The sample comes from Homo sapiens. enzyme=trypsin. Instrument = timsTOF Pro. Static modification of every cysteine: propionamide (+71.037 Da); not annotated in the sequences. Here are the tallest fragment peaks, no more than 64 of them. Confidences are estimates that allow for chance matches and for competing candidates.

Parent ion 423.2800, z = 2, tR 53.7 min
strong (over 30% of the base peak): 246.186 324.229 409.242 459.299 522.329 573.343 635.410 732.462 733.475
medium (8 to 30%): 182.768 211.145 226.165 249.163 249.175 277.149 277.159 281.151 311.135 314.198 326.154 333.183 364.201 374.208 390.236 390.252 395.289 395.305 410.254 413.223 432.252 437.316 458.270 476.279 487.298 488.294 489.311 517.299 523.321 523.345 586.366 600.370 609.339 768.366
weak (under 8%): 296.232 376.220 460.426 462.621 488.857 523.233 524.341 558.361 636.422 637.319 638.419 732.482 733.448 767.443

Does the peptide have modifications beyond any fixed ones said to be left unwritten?
No, none to report.

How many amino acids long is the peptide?
Number of residues: 7.

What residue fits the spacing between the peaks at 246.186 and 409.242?
The separation is 163.056, consistent with tyrosine (Y) at residue mass 163.063.

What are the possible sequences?
IPILYVK - fairly high, 95%

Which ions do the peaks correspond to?
y2 246.186; y3 409.242; y4 522.329; y5 635.410; y6 732.462; b2 211.145; b3 324.229; b4 437.316; b5 600.370; a3 296.232; ILY internal 390.236; ILYV internal 489.311

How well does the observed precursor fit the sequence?
Error +3.8 ppm vs. calculated m/z 423.2784.

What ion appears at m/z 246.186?
The ion at m/z 246.186 is y2, corresponding to the last 2 residues (VK), charge 1+.